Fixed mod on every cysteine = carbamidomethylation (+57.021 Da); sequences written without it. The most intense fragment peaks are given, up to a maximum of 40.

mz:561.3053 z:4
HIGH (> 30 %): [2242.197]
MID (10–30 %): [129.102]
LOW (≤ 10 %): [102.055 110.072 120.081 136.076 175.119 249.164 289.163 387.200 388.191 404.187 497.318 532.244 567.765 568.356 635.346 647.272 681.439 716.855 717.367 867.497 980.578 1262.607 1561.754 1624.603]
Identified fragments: prec = 2242.197, b5 = 568.356, y14 = 1561.754, y3 = 289.163, b4 = 497.318, y6 = 647.272, y10(2+) = 567.765, b9 = 980.578, y13(2+) = 716.855, b2-NH3(2+) = 120.081, b8 = 867.497, y4 = 404.187, y5 = 532.244, b6 = 681.439, y11 = 1262.607, b4(2+) = 249.164, imm(E) = 102.055, y1 = 175.119, y7(2+) = 388.191
Assignment: RVLQALEGLKMVEKDQDGGR
Confidence: confident
Modifications: none
Molecular formula: C94H164N30O31S
Mass error: +1.0 ppm
Matched intensity: 85%
Backbone bonds with an ion: 13 of 19
Protein match: Small ribosomal subunit protein eS19 (Rps19, Q9CZX8)
Protein positions: 102-121
Neutral mass: 2241.192 Da
Order taken from the database: R1-Q4, M11-E13

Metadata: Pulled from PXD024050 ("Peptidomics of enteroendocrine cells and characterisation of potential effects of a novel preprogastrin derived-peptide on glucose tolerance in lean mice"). The sample under study is from Mus musculus. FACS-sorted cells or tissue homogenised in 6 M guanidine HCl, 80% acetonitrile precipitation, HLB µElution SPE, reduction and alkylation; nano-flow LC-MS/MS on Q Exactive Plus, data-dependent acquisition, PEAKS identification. Protease digestion: not performed.